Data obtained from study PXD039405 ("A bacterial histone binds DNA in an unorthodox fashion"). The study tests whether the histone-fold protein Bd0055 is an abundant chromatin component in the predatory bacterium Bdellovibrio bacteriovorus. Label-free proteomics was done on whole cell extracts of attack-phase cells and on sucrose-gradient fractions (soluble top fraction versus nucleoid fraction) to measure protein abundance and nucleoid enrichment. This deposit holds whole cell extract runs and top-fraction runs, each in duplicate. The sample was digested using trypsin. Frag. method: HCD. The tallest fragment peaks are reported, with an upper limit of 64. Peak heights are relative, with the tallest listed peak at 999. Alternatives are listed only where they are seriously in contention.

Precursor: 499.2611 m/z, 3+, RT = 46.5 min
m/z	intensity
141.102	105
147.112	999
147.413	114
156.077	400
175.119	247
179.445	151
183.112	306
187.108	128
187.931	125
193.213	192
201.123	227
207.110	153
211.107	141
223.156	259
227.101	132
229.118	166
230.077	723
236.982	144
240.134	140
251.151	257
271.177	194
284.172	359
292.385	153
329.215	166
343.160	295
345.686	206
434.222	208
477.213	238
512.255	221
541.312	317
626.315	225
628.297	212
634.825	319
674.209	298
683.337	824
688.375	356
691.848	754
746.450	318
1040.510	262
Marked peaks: y1 = 147.112, y2 = 284.172, y4 = 541.312, y5 = 688.375, y8 = 1040.510, y10 2+ = 634.825, y11 2+ = 691.848, b3 = 343.160, y8-NH3 2+ = 512.255, y10-NH3 2+ = 626.315, y11-NH3 2+ = 683.337, b2-NH3 = 211.107, int(DL-CO) = 201.123, int(DL) = 229.118, int(ND) = 230.077
Potential peptides: {"INDLTNHFAK(cm)HK": "75%"}
Observed mass: 1494.761 Da